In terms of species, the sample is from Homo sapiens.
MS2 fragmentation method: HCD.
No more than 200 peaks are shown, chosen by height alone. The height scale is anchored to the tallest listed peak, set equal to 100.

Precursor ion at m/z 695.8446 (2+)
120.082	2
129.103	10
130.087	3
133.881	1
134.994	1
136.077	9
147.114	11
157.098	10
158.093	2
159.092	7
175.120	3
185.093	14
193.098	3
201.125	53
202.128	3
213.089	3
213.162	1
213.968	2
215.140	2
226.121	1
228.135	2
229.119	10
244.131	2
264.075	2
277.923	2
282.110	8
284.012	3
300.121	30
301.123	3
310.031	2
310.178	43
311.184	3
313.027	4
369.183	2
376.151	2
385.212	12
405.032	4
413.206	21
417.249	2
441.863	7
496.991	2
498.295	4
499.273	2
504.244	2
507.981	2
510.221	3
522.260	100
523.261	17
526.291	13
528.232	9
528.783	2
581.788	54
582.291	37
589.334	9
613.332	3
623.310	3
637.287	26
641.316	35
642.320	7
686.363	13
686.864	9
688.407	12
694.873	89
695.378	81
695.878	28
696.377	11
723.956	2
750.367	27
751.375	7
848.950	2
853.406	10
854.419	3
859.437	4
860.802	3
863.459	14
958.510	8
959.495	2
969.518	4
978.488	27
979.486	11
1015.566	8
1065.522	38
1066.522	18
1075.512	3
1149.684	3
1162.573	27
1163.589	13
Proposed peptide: DLPSDLIDPDYK, 0.99
Mods: none
Calculated monoisotopic mass: 1389.6664 Da
Matched intensity: 65%
Cleavages seen: 9 of 11
From protein: Protein phosphatase 1 regulatory subunit 27 (PPP1R27, Q86WC6)
Location: 131-142
Fragment matches: 522.260 -> y4, 581.788 -> y10++, 201.125 -> a2, 310.178 -> y2, 1065.522 -> y9, 582.291 -> y10++ isotope, 641.316 -> b6, 300.121 -> int(PSD), 750.367 -> y6, 1162.573 -> y10, 978.488 -> y8, 637.287 -> y5, 413.206 -> b4, 1066.522 -> y9 isotope, 523.261 -> y4 isotope, 185.093 -> int(PS), 863.459 -> y7, 526.291 -> int(PSDLI), 385.212 -> a4, 147.114 -> y1, 979.486 -> y8 isotope, 157.098 -> int(PS-CO), 129.103 -> y1-H2O, 229.119 -> b2, 136.077 -> immonium Y, 528.232 -> b5, 282.110 -> int(PSD-H2O), 751.375 -> y6 isotope, 642.320 -> b6 isotope, 213.089 -> int(DP), 301.123 -> int(PSD) isotope, 130.087 -> y1-NH3, 311.184 -> y2 isotope, 510.221 -> b5-H2O, 623.310 -> b6-H2O, 202.128 -> a2 isotope, 504.244 -> y4-H2O, 376.151 -> int(PDY)